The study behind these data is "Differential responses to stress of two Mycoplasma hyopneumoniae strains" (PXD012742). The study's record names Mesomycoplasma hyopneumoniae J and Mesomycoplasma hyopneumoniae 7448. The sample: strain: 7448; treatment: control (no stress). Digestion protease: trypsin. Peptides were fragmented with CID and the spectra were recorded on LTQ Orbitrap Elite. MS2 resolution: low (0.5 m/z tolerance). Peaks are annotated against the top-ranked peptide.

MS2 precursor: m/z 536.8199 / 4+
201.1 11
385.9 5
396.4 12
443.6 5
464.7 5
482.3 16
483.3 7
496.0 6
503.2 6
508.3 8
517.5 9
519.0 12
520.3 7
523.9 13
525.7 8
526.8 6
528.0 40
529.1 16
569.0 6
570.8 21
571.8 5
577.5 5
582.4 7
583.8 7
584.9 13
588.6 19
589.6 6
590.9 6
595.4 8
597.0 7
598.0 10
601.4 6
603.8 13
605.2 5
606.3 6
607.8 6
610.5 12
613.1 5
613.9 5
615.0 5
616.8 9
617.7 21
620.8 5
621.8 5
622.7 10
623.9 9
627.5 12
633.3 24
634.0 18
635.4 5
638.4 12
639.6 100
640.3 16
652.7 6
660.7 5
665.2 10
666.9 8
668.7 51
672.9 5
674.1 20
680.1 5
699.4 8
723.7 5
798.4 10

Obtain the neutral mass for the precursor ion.
2143.250 Da, the result of (m/z minus 1.00728) times 4.

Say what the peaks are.
| m/z | ion |
|---|---|
| 482.3 | y4 |
| 595.4 | y5 +I |
| 617.7 | y11++ |
| 674.1 | y12++ +I |
| 723.7 | y13++ +V |
| 639.6 | y17+++ |
| 699.4 | b6 |
| 798.4 | b7 +V |
| 668.7 | b12++ |
| 633.3 | b17+++ |
| 666.9 | b18+++ +T |
| 201.1 | a2 |

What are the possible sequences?
DIERGQVIAKPKTIIPHTK
Certainty: very strong, 99%

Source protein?
Elongation factor Tu (tuf, Q4A9G1, Mesomycoplasma hyopneumoniae), residues 294 to 312.

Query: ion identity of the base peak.
The peak at m/z 639.6 is the ion y17+++, which here means the last 17 residues (ERGQVIAKPKTIIPHTK), charge 3+.

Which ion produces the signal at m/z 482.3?
m/z 482.3, ion y4, the last 4 residues (PHTK), charge 1+.

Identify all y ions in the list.
y4, y5, y11, y12, y13 and y17.